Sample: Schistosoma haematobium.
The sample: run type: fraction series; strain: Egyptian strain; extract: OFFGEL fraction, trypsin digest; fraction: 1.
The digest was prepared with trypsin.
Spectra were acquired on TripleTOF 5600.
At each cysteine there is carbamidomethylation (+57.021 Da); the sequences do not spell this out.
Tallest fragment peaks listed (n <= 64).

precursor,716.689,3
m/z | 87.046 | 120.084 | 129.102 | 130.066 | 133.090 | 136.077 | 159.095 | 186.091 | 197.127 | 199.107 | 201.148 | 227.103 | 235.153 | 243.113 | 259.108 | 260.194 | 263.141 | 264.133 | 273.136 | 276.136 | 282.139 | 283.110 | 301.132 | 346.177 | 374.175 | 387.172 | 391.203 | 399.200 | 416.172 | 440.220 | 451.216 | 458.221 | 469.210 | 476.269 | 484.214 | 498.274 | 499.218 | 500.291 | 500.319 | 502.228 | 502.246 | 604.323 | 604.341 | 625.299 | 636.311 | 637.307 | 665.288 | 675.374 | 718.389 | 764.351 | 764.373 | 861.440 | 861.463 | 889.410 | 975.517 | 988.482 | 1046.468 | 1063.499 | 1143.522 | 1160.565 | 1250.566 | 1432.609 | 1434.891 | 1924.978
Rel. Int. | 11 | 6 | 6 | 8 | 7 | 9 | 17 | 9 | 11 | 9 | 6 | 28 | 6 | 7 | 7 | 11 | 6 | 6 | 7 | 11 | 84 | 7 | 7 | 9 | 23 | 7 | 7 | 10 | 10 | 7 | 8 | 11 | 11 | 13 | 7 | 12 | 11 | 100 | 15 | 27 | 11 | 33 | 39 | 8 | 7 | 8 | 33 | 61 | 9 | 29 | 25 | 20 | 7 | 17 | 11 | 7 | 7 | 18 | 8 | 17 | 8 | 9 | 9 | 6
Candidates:
- [Gln->pyro-Glu]-QIPEFQYVGQNWAGATDIK (90%)
Formula: C99H142N24O30
Share of listed intensity explained: 31%
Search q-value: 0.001
Precursor neutral mass: 2147.045 Da
Peak labels: 260.194 y2; 476.269 y4; 604.323 y6; 675.374 y7; 861.440 y8; 1160.565 y11; 451.216 b4; 889.410 b7; 988.482 b8; 129.102 y1-H2O; 1143.522 y11-NH3; 197.127 a2; 399.200 internal VGQN; 502.228 internal PEFQ; 665.288 internal PEFQY; 136.077 imm Y; 159.095 imm W